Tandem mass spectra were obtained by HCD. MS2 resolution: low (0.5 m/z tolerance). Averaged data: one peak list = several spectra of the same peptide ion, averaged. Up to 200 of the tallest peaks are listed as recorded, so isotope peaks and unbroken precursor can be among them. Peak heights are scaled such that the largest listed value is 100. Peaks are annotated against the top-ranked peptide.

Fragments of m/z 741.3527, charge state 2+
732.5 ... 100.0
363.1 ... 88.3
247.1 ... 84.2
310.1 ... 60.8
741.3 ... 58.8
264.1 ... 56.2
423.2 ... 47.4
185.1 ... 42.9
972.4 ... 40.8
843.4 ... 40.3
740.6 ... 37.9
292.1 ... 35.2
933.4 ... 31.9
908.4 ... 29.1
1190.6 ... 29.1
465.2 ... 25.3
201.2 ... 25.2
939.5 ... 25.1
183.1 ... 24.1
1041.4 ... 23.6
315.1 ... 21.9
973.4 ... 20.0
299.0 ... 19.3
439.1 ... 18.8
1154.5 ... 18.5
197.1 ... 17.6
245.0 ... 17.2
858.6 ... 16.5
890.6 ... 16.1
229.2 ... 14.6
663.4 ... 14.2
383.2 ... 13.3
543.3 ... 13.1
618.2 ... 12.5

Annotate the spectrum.
- y2+ +YK, 310.1
- y3+ +I, 423.2
- y7+, 843.4
- y8+ +E, 972.4
- y10+ +AF, 1190.6
- b2+ +QY, 292.1
- b3+ +A, 363.1
- b9-H2O+, 1041.4
- b10-H2O+, 1154.5
- a2+, 264.1
- precursor-H2O++, 732.5
- y8+ isotope, 973.4

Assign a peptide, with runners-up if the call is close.
QYAFEM(+15.99)SSVIYK 0.99